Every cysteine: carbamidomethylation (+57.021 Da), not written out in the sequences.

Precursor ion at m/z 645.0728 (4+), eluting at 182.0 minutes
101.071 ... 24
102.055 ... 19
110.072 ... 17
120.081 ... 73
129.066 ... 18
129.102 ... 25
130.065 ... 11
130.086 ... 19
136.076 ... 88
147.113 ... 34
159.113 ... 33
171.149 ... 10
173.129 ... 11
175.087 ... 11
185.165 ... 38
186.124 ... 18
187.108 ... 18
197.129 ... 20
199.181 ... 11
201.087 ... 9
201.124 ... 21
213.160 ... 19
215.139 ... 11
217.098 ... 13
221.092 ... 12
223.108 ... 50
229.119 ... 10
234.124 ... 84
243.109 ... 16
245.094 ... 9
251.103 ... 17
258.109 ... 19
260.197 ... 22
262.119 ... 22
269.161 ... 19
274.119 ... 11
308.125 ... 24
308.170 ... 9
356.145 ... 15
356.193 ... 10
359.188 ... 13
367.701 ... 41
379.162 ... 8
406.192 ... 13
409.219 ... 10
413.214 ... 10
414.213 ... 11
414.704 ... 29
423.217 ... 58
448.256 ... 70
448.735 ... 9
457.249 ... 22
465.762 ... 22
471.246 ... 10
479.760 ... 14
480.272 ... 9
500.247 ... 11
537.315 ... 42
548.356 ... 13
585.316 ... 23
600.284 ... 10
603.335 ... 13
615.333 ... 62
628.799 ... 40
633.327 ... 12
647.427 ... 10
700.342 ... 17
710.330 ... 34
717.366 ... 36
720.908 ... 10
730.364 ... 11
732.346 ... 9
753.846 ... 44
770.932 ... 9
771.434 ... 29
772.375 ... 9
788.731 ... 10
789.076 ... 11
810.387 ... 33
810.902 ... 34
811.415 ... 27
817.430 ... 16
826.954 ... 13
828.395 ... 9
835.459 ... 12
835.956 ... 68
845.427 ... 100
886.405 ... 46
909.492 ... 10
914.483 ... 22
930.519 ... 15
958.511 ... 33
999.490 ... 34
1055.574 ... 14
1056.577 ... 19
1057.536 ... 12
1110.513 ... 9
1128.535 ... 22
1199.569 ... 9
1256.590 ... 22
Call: LDRFANQILSYGAELDADHPGFK
Certainty: secure
Could also be: none in contention
Calculated mass: 2576.2660 Da
Cleavages seen: 15 of 22
From protein: Phenylalanine-4-hydroxylase (PAH, P00439)
Location: 128-150
Precursor neutral mass: 2576.262 Da
Marked peaks:
- 147.11: y1
- 448.26: y4
- 585.32: y5
- 700.34: y6
- 886.41: y8
- 999.49: y9
- 500.25: y9++
- 1128.54: y10
- 1199.57: y11
- 600.28: y11++
- 1256.59: y12
- 628.80: y12++
- 710.33: y13++
- 753.85: y14++
- 810.39: y15++
- 229.12: b2
- 717.37: b6
- 359.19: b6++
- 845.43: b7
- 423.22: b7++
- 958.51: b8
- 479.76: b8++
- 129.10: y1-H2O
- 130.09: y1-NH3
- 1110.51: y10-H2O
- 828.40: b7-NH3
- 414.21: b7-H2O++
- 414.70: b7-NH3++
- 471.25: b8-NH3++
- 201.12: a2
- 817.43: a7
- 930.52: a8
- 129.07: int. GA
- 201.09: int. AE
- 221.09: int. YG
- 223.11: int. SY-CO
- 243.11: int. NQ
- 251.10: int. SY
- 258.11: int. GAE
- 308.13: int. SYG
- 356.19: int. NQI
- 379.16: int. SYGA
- 101.07: imm(Q)
- 102.06: imm(E)
- 110.07: imm(H)
- 120.08: imm(F)
- 136.08: imm(Y)

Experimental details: Sample organism: Homo sapiens. Experimental condition: method: Q Exactive, LC-MS/MS. Fragmentation | HCD.